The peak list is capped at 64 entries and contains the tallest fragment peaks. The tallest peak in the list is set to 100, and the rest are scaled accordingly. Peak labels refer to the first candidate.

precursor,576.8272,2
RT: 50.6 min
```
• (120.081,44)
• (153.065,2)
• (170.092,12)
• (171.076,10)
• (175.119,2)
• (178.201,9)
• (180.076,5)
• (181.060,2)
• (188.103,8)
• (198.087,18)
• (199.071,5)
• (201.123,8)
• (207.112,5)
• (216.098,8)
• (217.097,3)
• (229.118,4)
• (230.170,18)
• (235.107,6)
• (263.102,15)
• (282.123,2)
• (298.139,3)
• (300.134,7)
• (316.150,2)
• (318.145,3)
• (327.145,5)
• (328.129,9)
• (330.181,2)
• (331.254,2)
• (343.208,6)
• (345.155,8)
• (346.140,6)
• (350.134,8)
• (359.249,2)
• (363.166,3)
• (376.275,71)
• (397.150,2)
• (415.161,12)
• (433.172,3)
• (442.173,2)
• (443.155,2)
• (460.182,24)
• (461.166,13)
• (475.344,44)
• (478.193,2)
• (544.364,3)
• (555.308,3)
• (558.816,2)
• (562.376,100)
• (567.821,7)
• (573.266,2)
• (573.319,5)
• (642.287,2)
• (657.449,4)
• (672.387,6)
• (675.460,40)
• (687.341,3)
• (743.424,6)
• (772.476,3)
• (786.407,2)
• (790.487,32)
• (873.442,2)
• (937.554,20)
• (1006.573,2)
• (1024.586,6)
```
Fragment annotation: y1 at 376.275, y2 at 475.344, y3 at 562.376, y4 at 675.460, y5 at 790.487, y6 at 937.554, y7 at 1024.586, b2 at 216.098, b3 at 363.166, b4 at 478.193, y1-NH3 at 359.249, y3-H2O at 544.364, y4-H2O at 657.449, y5-H2O at 772.476, y7-H2O at 1006.573, b2-H2O at 198.087, b2-NH3 at 199.071, b3-H2O at 345.155, b3-NH3 at 346.140, b4-H2O at 460.182, b4-NH3 at 461.166, b5-H2O at 573.266, a2 at 188.103, prec-H2O²⁺ at 567.821, int LS at 201.123, int SF-CO at 207.112, int SF-H2O at 217.097, int DL at 229.118, int SF at 235.107, int FD at 263.102, int DLS-H2O at 298.139, int DLS at 316.150, int SFD at 350.134, immonium F at 120.081, cleaved tag at 230.170
Top candidate: QSFDLSVK[TMT6plex]
Match confidence: 99%
Lower-ranked matches: -
Chemical formula: C49[13C]4H86N11[15N]O16
Calculated monoisotopic mass: 1151.6389 Da
Precursor mass error: +0.8 ppm
Intensity explained: 81%
Bond coverage: 7 of 7
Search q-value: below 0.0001
Residues whose order the peaks leave open: none

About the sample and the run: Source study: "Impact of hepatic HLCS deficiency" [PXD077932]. Organism of origin: Mus musculus. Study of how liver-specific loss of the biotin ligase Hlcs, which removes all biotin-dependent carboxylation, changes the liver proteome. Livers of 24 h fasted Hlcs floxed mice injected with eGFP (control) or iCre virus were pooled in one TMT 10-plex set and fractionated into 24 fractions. Sample details: run type: fraction series; material: liver; genotype: Hlcs floxed; time: 24 h fasted; tmt mix: eGFP-injected control and iCre-injected Hlcs liver knockout; fraction: 16. Cleaved with trypsin. Run on Orbitrap Fusion Lumos, fragmented with HCD.